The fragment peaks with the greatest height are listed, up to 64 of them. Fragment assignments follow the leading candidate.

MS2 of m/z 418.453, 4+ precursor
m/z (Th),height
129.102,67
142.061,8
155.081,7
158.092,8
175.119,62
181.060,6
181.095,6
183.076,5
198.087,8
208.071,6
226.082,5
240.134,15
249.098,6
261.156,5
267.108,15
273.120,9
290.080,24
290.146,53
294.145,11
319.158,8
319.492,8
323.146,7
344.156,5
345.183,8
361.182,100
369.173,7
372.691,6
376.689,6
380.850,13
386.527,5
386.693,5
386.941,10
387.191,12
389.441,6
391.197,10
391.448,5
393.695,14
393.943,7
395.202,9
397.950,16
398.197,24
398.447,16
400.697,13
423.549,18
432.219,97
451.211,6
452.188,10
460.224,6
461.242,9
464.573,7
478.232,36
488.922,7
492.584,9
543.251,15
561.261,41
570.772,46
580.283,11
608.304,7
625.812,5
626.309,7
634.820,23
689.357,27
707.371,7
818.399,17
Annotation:
  175.12 y1
  290.15 y2
  361.18 y3
  181.10 y3^2
  432.22 y4
  561.26 y5
  689.36 y6
  345.18 y6^2
  818.40 y7
  478.23 y8^2
  319.16 y8^3
  570.77 y10^2
  380.85 y10^3
  634.82 y11^2
  423.55 y11^3
  461.24 y12^3
  290.08 b2
  158.09 y1-NH3
  273.12 y2-NH3
  344.16 y3-NH3
  543.25 y5-H2O
  400.70 y7-H2O^2
  625.81 y11-H2O^2
  626.31 y11-NH3^2
  249.10 HE-H2O internal
  267.11 HE internal
  323.15 GQH internal
  395.20 HEK internal
  452.19 GQHE internal
  319.49 y8^3 M+1
Suggested sequence: [Carbamyl]-N[Deamidated]MLKGQHEKEAADR - 99%
Modifications: carbamylation on the N-terminus and deamidation on N1
Elemental formula: C67H111N23O25S
Calculated monoisotopic mass: 1669.7842 Da
Matched intensity: 67%
Cleavages seen: 11 of 13
Order not fixed by the main ion series: N1-M2, G5-Q6

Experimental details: The sample is from Homo sapiens. Experimental condition: clinical group: histologically normal; time: fetal; material: gut; extract: basic reversed-phase peptide fractionation; method: basic reversed-phase fractionation, LTQ Orbitrap Elite; fraction: 24. The protein sample was treated with trypsin for digestion. Fragmentation type: HCD.